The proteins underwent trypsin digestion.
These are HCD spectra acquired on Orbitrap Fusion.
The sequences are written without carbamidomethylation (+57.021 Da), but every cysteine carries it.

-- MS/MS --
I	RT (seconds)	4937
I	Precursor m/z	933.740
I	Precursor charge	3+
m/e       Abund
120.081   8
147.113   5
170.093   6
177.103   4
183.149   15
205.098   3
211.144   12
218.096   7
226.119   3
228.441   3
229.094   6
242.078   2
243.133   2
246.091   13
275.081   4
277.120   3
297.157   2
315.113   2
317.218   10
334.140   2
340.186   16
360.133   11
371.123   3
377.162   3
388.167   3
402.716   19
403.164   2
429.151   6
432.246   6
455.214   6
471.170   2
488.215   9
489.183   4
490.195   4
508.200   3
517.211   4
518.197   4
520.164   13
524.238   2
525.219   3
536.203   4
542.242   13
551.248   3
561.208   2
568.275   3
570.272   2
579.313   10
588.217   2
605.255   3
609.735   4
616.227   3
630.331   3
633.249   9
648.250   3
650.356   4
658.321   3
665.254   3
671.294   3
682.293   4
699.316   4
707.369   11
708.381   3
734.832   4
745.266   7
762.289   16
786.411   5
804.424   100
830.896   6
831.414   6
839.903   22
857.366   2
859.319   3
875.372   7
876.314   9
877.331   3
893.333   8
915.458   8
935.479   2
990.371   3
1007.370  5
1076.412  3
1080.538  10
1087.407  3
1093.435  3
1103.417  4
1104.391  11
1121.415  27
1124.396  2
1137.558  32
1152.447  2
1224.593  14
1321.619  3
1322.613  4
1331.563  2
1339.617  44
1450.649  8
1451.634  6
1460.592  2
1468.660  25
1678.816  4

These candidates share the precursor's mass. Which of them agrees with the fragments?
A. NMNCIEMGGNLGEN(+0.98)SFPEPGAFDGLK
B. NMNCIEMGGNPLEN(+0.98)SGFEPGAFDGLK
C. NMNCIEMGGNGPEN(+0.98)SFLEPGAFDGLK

The peptide is NMNCIEMGGNPLEN(+0.98)SGFEPGAFDGLK (B).

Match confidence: 99%
Fragment matches:
y1+	147.113
y3+	317.218
y4+	432.246
y5+	579.313
y6+	650.356
y7+	707.369
y8+	804.424
y8++	402.716
y10+	1080.538
y11+	1137.558
y12+	1224.593
y13+	1339.617
y14+	1468.660
y14++	734.832
y16+	1678.816
y16++	839.903
b2+	246.091
b3+	360.133
b4+	520.164
b5+	633.249
b6+	762.289
b7+	893.333
b9+	1007.370
b10+	1121.415
b12+	1331.563
b13+	1460.592
y8-H2O+	786.411
y9-H2O+	915.458
y13-H2O+	1321.619
y14-H2O+	1450.649
y14-NH3+	1451.634
y16-H2O++	830.896
b5-NH3+	616.227
b6-NH3+	745.266
b7-NH3+	876.314
b10-H2O+	1103.417
b10-NH3+	1104.391
a2+	218.096
a5+	605.255
internal GF-CO	177.103
internal PL-CO	183.149
internal GF	205.098
internal PL	211.144
internal PGA	226.119
internal GGN	229.094
internal IE	243.133
internal NC	275.081
internal FE	277.120
internal GFE	334.140
internal PLE	340.186
internal NCI	388.167
internal CIE	403.164
internal PLEN(+0.98)	455.214
internal PGAFD	488.215
internal NCIE	517.211
internal PLEN(+0.98)S	542.242
imm(F)	120.081
y13-H2O+ isotope	1322.613